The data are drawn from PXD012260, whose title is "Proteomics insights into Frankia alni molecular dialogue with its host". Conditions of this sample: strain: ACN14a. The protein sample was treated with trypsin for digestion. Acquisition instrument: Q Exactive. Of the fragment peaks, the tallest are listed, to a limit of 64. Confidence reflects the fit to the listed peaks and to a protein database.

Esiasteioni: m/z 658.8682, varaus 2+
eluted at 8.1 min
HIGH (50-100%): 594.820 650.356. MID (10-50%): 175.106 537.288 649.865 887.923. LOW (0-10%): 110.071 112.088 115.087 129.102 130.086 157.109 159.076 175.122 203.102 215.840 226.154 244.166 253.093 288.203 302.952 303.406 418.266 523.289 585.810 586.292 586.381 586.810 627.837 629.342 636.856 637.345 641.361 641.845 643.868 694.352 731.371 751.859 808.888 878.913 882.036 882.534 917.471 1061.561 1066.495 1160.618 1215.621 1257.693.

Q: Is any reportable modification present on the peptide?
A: Negative.

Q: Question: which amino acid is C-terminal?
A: Lysine, K.

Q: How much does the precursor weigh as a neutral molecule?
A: Neutral mass = 2 × (m/z − 1.00728) = 1315.722 Da.

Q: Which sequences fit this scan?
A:
#1 RVSSATESVRPK	99%

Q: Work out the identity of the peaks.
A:
- imm. R-NH3, 112.088
- y(1)-H2O, 129.102
- y(1)-NH3, 130.086
- internal SA, 159.076
- y(2)-H2O, 226.154
- y(2), 244.166
- b(10)++, 537.288
- b(11)++, 585.810
- prec-H2O++, 649.865
- prec-NH3++, 650.356
- b(7), 731.371
- b(9), 917.471
- y(10), 1061.561
- y(11), 1160.618

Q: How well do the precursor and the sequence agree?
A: Calculation gives m/z 658.8677, hence an error of +0.8 ppm.

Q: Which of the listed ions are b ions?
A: b7, b9, b10 and b11.